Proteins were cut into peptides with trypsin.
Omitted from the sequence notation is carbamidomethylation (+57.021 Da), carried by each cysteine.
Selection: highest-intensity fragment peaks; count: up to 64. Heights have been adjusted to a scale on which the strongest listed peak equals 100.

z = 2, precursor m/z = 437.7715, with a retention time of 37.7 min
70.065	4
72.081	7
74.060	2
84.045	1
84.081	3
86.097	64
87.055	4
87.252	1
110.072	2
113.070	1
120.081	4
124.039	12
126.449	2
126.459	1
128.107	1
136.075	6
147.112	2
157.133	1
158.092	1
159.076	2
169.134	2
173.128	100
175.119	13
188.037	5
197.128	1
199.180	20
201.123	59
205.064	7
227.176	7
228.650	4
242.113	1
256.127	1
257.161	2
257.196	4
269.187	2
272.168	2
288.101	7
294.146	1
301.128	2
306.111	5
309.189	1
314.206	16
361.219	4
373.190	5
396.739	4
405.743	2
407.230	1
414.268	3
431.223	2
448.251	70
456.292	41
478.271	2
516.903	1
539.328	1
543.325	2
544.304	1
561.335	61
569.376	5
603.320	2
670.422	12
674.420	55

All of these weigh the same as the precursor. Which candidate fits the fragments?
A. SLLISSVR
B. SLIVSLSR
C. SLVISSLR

Candidate A: SLLISSVR.

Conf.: firm, 99%
Peak assignments:
m/z 173.128: a2
m/z 448.251: y4
m/z 86.097: imm L/I
m/z 561.335: y5
m/z 201.123: b2
m/z 674.420: y6
m/z 199.180: int LL-CO
m/z 314.206: b3
m/z 175.119: y1
m/z 227.176: int LL
m/z 72.081: imm V
m/z 361.219: y3
m/z 272.168: y5-H2O++
m/z 543.325: y5-H2O
m/z 257.161: y2-NH3
m/z 431.223: y4-NH3
m/z 544.304: y5-NH3
m/z 158.092: y1-NH3